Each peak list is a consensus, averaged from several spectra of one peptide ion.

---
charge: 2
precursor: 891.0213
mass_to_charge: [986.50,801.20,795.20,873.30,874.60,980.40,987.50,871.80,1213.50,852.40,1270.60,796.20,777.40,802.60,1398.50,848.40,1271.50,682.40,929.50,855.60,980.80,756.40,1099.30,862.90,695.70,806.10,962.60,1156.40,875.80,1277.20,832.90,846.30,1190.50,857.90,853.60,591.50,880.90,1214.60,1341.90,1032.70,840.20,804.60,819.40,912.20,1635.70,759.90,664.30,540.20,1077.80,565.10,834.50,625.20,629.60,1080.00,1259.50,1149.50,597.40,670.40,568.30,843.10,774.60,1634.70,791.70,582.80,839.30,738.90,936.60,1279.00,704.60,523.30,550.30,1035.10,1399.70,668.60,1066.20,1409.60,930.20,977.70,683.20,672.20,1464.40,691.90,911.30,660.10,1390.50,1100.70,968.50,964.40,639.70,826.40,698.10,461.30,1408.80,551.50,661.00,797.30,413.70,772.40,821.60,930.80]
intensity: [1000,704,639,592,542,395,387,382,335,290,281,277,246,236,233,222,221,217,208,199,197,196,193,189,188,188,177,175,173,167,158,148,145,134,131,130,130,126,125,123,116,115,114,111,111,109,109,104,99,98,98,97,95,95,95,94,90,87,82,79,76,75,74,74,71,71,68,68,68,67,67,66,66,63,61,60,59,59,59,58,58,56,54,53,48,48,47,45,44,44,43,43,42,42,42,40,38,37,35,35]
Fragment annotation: 801.20 y7, 929.50 y8 +Q, 986.50 y9 +G, 1099.30 y10 +I, 1156.40 y11 +G, 1213.50 y12 +G, 1270.60 y13 +G, 1398.50 y15 +GA, 756.40 y16(2+) +L, 806.10 y17(2+) +V, 568.30 b7, 625.20 b8 +G, 682.40 b9 +G, 795.20 b10 +I, 852.40 b11 +G, 980.40 b12 +Q, 1190.50 b14 +PL, 1408.80 b16 +SM, 1634.70 b18 +LL, 911.30 y8-18, 968.50 y9-18, 664.30 b9-18, 777.40 b10-18, 834.50 b11-18, 1259.50 b15-18, 1390.50 b16-18, 540.20 a7, 796.20 b10 13C, 853.60 b11 13C, 987.50 y9 13C, 1214.60 y12 13C, 1271.50 y13 13C, 1399.70 y15 13C
Peptide: VAVLGAGGGIGQPLSMLLK
Estimated confidence: 99%
PTMs: none
Chemical formula: C80H141N21O22S
Organism: Schizosaccharomyces pombe
Order not fixed by the main ion series: V1-A2, G5-A6, P13-L14, S15-M16

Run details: Source organism: Schizosaccharomyces pombe. Fragmentation type: CID. MS2 resolution: low (0.5 m/z tolerance).